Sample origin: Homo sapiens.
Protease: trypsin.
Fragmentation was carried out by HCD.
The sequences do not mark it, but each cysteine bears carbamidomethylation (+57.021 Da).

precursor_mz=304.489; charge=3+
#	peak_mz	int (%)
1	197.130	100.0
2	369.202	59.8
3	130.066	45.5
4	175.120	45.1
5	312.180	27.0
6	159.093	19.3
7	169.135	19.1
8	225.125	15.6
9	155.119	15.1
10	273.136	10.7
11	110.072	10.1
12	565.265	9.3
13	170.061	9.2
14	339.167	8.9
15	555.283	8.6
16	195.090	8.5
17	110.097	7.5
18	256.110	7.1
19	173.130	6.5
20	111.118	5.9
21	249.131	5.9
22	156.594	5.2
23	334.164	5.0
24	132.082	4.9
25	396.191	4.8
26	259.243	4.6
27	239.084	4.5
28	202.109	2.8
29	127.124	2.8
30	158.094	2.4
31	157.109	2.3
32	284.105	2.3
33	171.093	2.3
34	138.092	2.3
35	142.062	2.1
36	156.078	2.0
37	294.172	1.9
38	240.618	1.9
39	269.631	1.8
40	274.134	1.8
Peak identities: y1 (175.12) | y2 (312.18) | y2^2 (156.59) | y3 (369.20) | y4 (555.28) | y1-H2O (157.11) | y1-NH3 (158.09) | y2-H2O (294.17) | y4-NH3^2 (269.63) | b2-H2O (225.13) | b3-H2O (339.17) | GH internal (195.09) | immonium H (110.07) | immonium W (159.09)
Peptide matches:
1. (ac)-SLNWGHR | 98%
Matched intensity: 43%; Taxon: Homo sapiens; Neutral mass: 910.445 Da; Stretches of unproven order: S1-N3